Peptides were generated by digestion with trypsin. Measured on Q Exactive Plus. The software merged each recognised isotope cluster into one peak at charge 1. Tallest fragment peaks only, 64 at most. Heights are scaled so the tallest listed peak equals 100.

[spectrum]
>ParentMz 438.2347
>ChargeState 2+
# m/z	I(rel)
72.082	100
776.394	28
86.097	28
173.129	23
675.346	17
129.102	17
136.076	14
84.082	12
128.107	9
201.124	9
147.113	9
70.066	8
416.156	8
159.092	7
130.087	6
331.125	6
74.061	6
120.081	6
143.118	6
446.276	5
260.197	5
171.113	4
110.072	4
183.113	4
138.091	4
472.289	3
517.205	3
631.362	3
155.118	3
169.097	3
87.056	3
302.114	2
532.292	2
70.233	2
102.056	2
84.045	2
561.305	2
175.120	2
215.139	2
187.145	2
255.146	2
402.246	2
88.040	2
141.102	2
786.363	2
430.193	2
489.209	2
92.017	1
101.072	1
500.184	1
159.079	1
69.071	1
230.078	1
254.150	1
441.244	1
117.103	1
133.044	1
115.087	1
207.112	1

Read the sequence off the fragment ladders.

The precursor appears at m/z 438.2347 with charge 2+; its neutral mass is 874.455 Da.

y series, read from the C-terminus, beginning at water plus a proton (19.018):
y1 147.113: +128.095 = K
y2 260.197: +113.084 = L/I
y3 446.276: +186.079 = W
y4 561.305: +115.029 = D
y5 675.346: +114.041 = N
y6 776.394: +101.048 = T
Gap between the last y ion and the whole peptide (MH+): 99.07 = V

Start at 1.007 (a proton) and follow the b series from the N-terminus:
b2 201.124: +200.117 = a gap that could be L/I + S, or T + V
b4 430.193: +229.069 = a gap that could be D + N
The whole peptide (MH+ - H2O) lies 427.26 above the last b ion, matching a gap of unknown composition

VTNDWIK is the matched peptide, and its calculated mass is 874.455 Da. Note that the steps do not separate L from I.

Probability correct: 99%
Assigned peaks: y1 +K at 147.113, y2 +I at 260.197, y3 +W at 446.276, y4 +D at 561.305, y5 +N at 675.346, y6 +T at 776.394, b2 +VT at 201.124, b4 +ND at 430.193, y1-H2O at 129.102, y1-NH3 at 130.087, b2-H2O at 183.113, a2 at 173.129, int ND at 230.078, int DW at 302.114, int TND at 331.125, int NDW at 416.156, int TNDW at 517.205, immonium V at 72.082, immonium T at 74.061, immonium K-NH3 at 84.082, immonium L/I at 86.097, immonium N at 87.056, immonium D at 88.040, immonium W at 159.092